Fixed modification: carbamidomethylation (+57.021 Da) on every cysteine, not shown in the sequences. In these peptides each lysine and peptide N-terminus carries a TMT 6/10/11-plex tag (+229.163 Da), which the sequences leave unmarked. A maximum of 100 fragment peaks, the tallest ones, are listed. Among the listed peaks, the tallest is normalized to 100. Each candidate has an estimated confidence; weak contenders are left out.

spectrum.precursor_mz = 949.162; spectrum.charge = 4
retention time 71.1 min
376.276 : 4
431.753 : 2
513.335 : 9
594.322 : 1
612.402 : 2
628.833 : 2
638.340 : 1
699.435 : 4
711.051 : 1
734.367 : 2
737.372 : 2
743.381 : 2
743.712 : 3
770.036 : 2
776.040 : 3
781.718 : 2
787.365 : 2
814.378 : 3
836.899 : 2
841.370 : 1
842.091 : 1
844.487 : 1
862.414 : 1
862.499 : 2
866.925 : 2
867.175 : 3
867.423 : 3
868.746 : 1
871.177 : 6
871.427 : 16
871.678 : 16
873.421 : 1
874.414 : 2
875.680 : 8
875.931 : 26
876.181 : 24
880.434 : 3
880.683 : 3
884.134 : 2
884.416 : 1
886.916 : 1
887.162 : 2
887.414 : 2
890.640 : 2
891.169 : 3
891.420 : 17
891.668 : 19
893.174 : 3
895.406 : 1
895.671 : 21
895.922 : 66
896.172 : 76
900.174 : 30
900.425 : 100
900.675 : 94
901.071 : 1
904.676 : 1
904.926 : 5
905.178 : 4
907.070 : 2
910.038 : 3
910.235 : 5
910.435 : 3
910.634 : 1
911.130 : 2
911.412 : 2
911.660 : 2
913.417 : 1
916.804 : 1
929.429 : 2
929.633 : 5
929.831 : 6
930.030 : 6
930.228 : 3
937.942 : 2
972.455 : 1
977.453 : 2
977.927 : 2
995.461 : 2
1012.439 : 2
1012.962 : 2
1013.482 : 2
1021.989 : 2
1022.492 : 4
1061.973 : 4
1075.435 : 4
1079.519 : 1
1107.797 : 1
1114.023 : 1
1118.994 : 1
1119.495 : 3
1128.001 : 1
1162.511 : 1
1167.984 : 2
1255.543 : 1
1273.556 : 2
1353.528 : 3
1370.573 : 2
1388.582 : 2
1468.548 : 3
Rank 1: SYQGS[Phospho]QDYDDKES[Phospho]VNSSS[Phospho]QQYSVHK (confidence 0.45); else S[Phospho]YQGSQDYDDKES[Phospho]VNSSS[Phospho]QQYSVHK (confidence 0.25)
These differ only in where the modification sits.
Measured neutral mass: 3792.619 Da
Peak annotations for the leading candidate: 376.28 -> y1; 431.75 -> y5++; 513.34 -> y2; 594.32 -> y8-H3PO4++; 612.40 -> y3; 699.44 -> y4; 734.37 -> b5-H3PO4; 776.04 -> y15+++; 787.37 -> y11++; 814.38 -> y16+++; 836.90 -> y12++; 844.49 -> y5-H2O; 862.50 -> y5; 907.07 -> y18+++; 977.45 -> b7-H3PO4; 977.93 -> b12++; 1012.44 -> b13-H3PO4++; 1061.97 -> b14-H3PO4++; 1075.44 -> b7; 1118.99 -> b15-H3PO4++; 1119.50 -> b15-H3PO4++ iso1; 1162.51 -> b16-H3PO4++; 1167.98 -> b15++; 1255.54 -> b9-H3PO4; 1353.53 -> b9; 1370.57 -> b10-H3PO4; 1468.55 -> b10

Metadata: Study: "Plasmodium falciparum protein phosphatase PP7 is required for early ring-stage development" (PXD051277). The material is from Plasmodium falciparum 3D7. Experimental condition: strain: 3D7 DiCre PP7-HA:loxP; material: schizonts (saponin-lysed parasite pellet); medium: RPMI 1640 with Albumax II in human erythrocytes; extract: SMOAC phosphopeptide enrichment, basic reversed-phase fractionation; tmt channels: vehicle (DMSO) vs rapamycin-induced PP7 disruption, 5 each; fraction: fraction 4. Digestion of the proteins employed trypsin. Fragmentation was carried out by CID, with Orbitrap Eclipse as the instrument.